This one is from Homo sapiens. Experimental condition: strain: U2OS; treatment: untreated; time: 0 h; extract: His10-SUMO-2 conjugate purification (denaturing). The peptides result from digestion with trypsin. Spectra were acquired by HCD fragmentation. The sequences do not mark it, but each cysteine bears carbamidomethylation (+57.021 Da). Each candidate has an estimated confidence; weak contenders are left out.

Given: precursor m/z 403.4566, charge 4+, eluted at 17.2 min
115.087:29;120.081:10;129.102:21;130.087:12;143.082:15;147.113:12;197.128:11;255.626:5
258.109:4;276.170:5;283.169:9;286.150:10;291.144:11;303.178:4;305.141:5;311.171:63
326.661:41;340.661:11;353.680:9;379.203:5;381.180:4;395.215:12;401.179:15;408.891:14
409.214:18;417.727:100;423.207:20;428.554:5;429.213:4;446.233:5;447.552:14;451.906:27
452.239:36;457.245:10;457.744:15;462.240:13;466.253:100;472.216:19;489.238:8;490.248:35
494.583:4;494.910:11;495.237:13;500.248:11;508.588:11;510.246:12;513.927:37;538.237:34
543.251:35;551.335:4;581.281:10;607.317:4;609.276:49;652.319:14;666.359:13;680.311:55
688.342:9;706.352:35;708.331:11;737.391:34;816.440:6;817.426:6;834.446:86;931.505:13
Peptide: AADERHPPADRTFK
How sure: almost certain, 99%
Other possibilities: none found
PTMs: none
Elemental formula: C69H107N23O22
Calculated monoisotopic mass: 1609.7961 Da
Precursor mass error: +0.7 ppm
Intensity explained: 74%
Bonds covered: 11 of 13
Observed mass: 1609.797 Da
Assignments:
a2: 115.087
imm F: 120.081
y1-H2O: 129.102
y1-NH3: 130.087
b2: 143.082
y1: 147.113
b3: 258.109
y4++: 276.170
internal ER: 286.150
y8+++: 311.171
b6++: 340.661
internal PPAD: 381.180
internal DER: 401.179
y10+++: 408.891
y7-NH3++: 409.214
y7++: 417.727
internal ERH: 423.207
y11+++: 451.906
y11+++ isotope: 452.239
y8-H2O++: 457.245
y8-NH3++: 457.744
y8++: 466.253
internal ADER: 472.216
y12+++: 490.248
y13+++: 513.927
internal DERH: 538.237
b5: 543.251
y4: 551.335
a6: 652.319
y5: 666.359
b6: 680.311
internal PADRTF: 688.342
y6: 737.391
y7-H2O: 816.440
y7-NH3: 817.426
y7: 834.446
y8: 931.505